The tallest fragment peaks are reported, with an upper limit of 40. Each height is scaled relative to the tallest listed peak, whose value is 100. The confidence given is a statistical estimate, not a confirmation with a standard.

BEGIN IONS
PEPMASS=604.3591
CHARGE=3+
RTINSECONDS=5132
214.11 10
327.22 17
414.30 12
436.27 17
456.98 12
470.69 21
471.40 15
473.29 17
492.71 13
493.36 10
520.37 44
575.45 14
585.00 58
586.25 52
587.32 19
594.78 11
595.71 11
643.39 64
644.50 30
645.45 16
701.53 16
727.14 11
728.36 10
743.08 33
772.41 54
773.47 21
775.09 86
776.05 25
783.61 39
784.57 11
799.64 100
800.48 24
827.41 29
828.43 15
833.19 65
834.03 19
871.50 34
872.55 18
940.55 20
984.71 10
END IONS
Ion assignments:
473.29 y4+
643.39 y6+ +GI
772.41 y7+ +E
871.50 y8+ +V
436.27 y8++
984.71 y9+ +I
492.71 y9++
743.08 y14++
799.64 y15++ +L
214.11 b2+ +NV
327.22 b3+ +L
827.41 b8+
940.55 b9+ +I
470.69 b9++
520.37 b10++ +V
585.00 b11++ +E
727.14 b14++ +GIN
783.61 b15++ +L
833.19 b16++ +V
414.30 b4+ or b8++
644.50 y6+ isotope
773.47 y7+ isotope
828.43 b8+ isotope
872.55 y8+ isotope
Leading candidate: NVLSSGK[+42.0106]VIVEGINLVK, very high
Elemental formula: C81H143N21O25
Matched intensity: 68%
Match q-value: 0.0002
Precursor neutral mass: 1810.055 Da

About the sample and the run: Protease used: trypsin. Spectra from LTQ Orbitrap Elite, fragmentation method CID. Fragment masses are of low resolution, good to about 0.5 m/z.